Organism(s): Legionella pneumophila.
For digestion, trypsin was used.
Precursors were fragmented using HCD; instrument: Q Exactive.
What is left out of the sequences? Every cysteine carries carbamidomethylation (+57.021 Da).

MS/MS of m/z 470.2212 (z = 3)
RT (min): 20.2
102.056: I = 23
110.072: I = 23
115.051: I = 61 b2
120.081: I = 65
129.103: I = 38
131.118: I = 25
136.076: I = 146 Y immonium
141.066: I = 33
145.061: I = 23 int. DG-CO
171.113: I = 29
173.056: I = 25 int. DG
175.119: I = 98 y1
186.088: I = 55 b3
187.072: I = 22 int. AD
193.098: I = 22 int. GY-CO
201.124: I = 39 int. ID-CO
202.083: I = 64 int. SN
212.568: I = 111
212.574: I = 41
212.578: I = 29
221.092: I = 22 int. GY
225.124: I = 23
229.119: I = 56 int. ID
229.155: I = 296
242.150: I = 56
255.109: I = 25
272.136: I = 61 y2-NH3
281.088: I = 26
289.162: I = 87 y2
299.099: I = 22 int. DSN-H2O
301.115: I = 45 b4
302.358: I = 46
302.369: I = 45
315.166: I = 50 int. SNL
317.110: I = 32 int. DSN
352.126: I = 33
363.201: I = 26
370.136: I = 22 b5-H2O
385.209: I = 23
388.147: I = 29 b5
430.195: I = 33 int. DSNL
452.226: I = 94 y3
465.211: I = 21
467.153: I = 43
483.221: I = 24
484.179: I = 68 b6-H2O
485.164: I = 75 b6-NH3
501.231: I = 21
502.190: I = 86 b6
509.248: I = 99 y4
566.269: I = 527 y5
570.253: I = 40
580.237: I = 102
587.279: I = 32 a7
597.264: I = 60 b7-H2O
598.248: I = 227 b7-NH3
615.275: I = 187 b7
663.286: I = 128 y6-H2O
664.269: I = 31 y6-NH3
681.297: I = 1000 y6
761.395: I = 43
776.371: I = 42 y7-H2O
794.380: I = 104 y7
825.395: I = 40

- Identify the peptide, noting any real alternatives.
  GGADSNLIDGGYNR
Confidence: 99%

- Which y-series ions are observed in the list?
  y1, y2, y3, y4, y5, y6 and y7.

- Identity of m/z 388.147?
  What appears at m/z 388.147 is b5, namely the first 5 residues (GGADS), charge 1+.